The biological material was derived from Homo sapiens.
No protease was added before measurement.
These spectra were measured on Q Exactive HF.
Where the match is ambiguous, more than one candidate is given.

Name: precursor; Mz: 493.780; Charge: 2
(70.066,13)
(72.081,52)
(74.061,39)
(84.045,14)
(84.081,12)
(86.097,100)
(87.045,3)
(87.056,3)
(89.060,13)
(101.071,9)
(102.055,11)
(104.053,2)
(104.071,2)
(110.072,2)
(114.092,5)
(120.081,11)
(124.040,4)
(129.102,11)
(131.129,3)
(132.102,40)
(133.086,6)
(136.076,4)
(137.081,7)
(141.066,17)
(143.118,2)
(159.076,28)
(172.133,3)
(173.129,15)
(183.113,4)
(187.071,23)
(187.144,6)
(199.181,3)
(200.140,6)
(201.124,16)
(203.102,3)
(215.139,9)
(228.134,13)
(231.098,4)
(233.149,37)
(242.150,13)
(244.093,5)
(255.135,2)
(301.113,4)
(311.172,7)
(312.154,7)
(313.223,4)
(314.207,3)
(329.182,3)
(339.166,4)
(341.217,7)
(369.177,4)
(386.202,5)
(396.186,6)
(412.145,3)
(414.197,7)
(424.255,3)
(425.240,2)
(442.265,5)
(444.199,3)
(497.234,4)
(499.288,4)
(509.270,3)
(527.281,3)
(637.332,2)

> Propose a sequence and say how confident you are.
GEGGLLQVTL
Probability correct: 99%
Not ruled out: none in contention

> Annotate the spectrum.
y1 +L (132.102), y2 +T (233.149), b2 +GE (187.071), b3 +G (244.093), b4 +G (301.113), b5 +L (414.197), b6 +L (527.281), y1-H2O (114.092), y2-H2O (215.139), y3-H2O (314.207), y4-H2O (442.265), b5-H2O (396.186), b6-H2O (509.270), b7-H2O (637.332), a2 (159.076), a5 (386.202), a6 (499.288), VT-CO internal (173.129), VT-H2O internal (183.113), QV-CO internal (200.140), VT internal (201.124), QV internal (228.134), LQ internal (242.150), QVT-H2O internal (311.172), QVT internal (329.182), LQV internal (341.217), V immonium (72.081), T immonium (74.061), E-H2O immonium (84.045), L/I immonium (86.097), Q immonium (101.071), E immonium (102.055)

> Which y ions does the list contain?
y1 and y2.

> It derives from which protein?
MAP kinase-activating death domain protein (MADD, Q8WXG6), residues 1554 to 1563.